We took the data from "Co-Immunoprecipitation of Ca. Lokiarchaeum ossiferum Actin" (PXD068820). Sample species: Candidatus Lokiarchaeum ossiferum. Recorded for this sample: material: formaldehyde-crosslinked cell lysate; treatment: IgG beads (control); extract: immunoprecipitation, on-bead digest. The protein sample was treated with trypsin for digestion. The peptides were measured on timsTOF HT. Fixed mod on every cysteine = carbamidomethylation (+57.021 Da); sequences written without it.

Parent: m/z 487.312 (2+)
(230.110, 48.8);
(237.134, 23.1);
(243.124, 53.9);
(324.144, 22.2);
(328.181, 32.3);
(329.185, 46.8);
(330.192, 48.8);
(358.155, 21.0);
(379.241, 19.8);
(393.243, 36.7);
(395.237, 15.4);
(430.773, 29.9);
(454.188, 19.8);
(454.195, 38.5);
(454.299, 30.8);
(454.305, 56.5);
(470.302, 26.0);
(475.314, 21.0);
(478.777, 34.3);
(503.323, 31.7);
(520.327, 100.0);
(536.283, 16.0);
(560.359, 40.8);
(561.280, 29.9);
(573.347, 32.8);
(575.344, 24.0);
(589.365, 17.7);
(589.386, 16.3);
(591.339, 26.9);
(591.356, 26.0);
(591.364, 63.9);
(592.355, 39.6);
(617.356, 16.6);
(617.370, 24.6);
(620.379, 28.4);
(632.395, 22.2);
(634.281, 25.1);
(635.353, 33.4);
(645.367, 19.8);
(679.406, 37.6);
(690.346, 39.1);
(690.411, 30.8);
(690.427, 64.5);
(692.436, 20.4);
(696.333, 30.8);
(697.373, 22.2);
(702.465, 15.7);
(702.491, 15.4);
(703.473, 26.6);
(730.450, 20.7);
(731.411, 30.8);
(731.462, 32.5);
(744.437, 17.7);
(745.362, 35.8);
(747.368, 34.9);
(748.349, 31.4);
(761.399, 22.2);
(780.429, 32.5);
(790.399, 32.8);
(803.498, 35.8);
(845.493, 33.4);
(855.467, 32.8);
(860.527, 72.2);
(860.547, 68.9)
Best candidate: LGLVHPLPK
Probability: 0.99
Mods: none | Elemental formula: C47H80N12O10 | Share of listed intensity explained: 23% | Backbone bonds with an ion: 7 of 8 | Organism: Candidatus Lokiarchaeum
Fragment annotation: 430.773 is y8^2; 454.305 is y4; 520.327 is b5; 591.364 is y5; 617.370 is b6; 690.427 is y6; 702.465 is a7; 730.450 is b7; 803.498 is y7; 860.527 is y8